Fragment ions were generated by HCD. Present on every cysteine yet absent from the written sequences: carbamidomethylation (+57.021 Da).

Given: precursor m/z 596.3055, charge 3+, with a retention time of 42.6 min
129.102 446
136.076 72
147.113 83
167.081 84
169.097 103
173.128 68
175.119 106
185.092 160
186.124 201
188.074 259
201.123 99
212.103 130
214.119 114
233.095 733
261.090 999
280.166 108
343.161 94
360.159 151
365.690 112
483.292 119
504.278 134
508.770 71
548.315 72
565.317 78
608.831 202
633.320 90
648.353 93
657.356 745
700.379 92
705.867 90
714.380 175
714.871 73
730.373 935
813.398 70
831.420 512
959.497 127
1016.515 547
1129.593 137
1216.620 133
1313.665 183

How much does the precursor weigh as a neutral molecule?
Multiplying (m/z − 1.00728) by 3 gives a neutral mass of 1785.895 Da.

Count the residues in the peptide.
Length: 16 residues.

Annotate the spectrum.
261.090: b2, 730.373: y6, 657.356: y12++, 233.095: a2, 831.420: y7, 608.831: y11++, 186.124: GK internal, 714.380: y13++, 185.092: PS internal, 360.159: b3, 504.278: y4, 212.103: NP internal, 483.292: PSLGK internal, 214.119: VN internal, 365.690: y6++, 175.119: y1, 201.123: SL internal, 343.161: EVN internal, 648.353: y12-H2O++, 633.320: y5, 705.867: y13-NH3++, 167.081: PS-H2O internal, 565.317: y10++, 508.770: y9++, 173.128: SL-CO internal

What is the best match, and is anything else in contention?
{"MEVNPSLGKTPEEVTR": 0.99}